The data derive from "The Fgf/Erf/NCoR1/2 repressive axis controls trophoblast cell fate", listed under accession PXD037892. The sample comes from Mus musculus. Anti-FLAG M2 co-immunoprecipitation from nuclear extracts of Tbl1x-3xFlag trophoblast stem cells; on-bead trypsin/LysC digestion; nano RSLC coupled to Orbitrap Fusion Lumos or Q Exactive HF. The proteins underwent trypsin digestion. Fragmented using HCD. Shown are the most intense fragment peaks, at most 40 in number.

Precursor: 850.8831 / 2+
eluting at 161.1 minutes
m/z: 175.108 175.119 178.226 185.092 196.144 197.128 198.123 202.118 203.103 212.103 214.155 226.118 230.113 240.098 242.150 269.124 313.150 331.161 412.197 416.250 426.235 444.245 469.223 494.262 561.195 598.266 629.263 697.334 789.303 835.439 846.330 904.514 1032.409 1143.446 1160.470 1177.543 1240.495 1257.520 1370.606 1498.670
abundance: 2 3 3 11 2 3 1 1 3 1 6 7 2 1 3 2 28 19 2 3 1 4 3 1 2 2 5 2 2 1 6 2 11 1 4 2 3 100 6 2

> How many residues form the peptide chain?
The peptide has 13 residues.

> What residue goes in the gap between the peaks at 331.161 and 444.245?
Gap: 113.084 | Match: leucine or isoleucine (L/I) | Residue mass: 113.084

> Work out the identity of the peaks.
a2 = 175.108 | y1 = 175.119 | b2-H2O = 185.092 | int. PQ-CO = 198.123 | int. TQ-CO = 202.118 | b2 = 203.103 | int. TQ-H2O = 212.103 | int. QI-CO = 214.155 | int. PQ = 226.118 | int. TQ = 230.113 | int. QI = 242.150 | b3-H2O = 313.150 | b3 = 331.161 | int. PQW = 412.197 | a4 = 416.250 | b4-H2O = 426.235 | b4 = 444.245 | y3 = 469.223 | int. PQWC[Methylthio] = 561.195 | y4 = 598.266 | y9 2+ = 629.263 | y5 = 697.334 | int. PQWC[Methylthio]VE = 789.303 | y6 = 846.330 | y7 = 1032.409 | y8-NH3 = 1143.446 | y8 = 1160.470 | y9-NH3 = 1240.495 | y9 = 1257.520 | y10 = 1370.606 | y11 = 1498.670

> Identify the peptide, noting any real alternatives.
TTQIPQWC[Methylthio]VEYMR
Match confidence: high, 99%

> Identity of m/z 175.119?
The annotation at m/z 175.119 is y1, which stands for the last residue (R), charge 1+.